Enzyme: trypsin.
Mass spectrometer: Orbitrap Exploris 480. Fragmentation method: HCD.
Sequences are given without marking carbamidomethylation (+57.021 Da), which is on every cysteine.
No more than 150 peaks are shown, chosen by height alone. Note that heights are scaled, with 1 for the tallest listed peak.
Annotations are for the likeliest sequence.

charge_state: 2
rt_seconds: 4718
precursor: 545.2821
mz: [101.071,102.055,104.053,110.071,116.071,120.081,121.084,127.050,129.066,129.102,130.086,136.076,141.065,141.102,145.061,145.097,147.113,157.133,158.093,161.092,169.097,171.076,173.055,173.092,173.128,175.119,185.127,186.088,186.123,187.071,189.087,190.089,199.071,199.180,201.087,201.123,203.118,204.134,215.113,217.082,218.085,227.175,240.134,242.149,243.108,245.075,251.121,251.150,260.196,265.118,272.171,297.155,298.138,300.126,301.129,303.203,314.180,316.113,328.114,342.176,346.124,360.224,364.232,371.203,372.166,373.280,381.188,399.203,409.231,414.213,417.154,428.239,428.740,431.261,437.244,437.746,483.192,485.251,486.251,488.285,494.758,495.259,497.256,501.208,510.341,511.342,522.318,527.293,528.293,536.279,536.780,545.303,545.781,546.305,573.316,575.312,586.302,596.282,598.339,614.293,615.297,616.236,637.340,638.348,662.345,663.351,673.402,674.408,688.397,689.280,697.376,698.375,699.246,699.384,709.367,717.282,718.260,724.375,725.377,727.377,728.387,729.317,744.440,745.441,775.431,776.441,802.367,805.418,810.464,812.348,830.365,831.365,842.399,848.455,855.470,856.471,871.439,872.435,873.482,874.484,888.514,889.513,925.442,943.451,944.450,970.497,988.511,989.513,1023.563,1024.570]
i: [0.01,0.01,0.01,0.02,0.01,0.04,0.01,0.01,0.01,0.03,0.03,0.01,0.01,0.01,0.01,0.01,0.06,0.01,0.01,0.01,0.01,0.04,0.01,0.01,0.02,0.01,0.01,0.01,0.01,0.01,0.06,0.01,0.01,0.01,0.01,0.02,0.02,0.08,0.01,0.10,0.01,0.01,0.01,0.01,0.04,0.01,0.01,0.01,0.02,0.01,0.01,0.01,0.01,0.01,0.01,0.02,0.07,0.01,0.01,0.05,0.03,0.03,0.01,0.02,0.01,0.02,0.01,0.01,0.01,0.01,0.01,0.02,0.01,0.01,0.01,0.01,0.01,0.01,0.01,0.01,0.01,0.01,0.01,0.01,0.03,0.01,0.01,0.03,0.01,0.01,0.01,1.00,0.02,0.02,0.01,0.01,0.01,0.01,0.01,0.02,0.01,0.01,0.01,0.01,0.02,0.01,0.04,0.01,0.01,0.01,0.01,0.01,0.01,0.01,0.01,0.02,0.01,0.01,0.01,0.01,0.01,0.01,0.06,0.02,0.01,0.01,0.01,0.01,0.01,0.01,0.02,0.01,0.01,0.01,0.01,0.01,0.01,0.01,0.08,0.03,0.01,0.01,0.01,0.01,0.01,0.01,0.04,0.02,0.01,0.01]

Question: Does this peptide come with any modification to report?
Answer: No, none to report.

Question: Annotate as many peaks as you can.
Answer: 147.113: y1, 260.196: y2, 373.280: y3, 510.341: y4, 673.402: y5, 744.440: y6, 873.482: y7, 437.244: y7^2, 988.511: y8, 494.758: y8^2, 217.082: b2, 346.124: b3, 717.282: b6, 830.365: b7, 943.451: b8, 129.102: y1-H2O, 130.086: y1-NH3, 855.470: y7-H2O, 428.239: y7-H2O^2, 970.497: y8-H2O, 199.071: b2-H2O, 328.114: b3-H2O, 812.348: b7-H2O, 925.442: b8-H2O, 189.087: a2, 802.367: a7, 536.279: precursor-H2O^2, 173.092: internal EA-CO, 199.180: internal LI-CO, 201.087: internal EA, 227.175: internal LI, 245.075: internal DE, 251.150: internal HL, 301.129: internal YH, 316.113: internal DEA, 364.232: internal HLI, 372.166: internal AYH, 414.213: internal YHL, 485.251: internal AYHL, 501.208: internal EAYH, 527.293: internal YHLI, 102.055: imm. E, 110.071: imm. H, 136.076: imm. Y, 190.089: a2 13C, 218.085: b2 13C, 428.740: y7-H2O^2 13C, 437.746: y7^2 13C, 486.251: internal AYHL 13C, 495.259: y8^2 13C, 511.342: y4 13C, 528.293: internal YHLI 13C, 536.780: precursor-H2O^2 13C, 674.408: y5 13C, 745.441: y6 13C, 831.365: b7 13C, 856.471: y7-H2O 13C, 874.484: y7 13C, 944.450: b8 13C, 989.513: y8 13C

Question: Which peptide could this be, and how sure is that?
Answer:
1) TDEAYHLIK (0.99)

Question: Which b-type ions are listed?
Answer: b2, b3, b6, b7 and b8.

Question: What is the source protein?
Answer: Transcription termination/antitermination protein NusG (nusG, Q1MIF5, Rhizobium johnstonii), residues 72 to 80 (not unique: other genes encoding it, 1).

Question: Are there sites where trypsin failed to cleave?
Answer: None were missed.

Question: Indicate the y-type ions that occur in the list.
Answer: y1, y2, y3, y4, y5, y6, y7 and y8.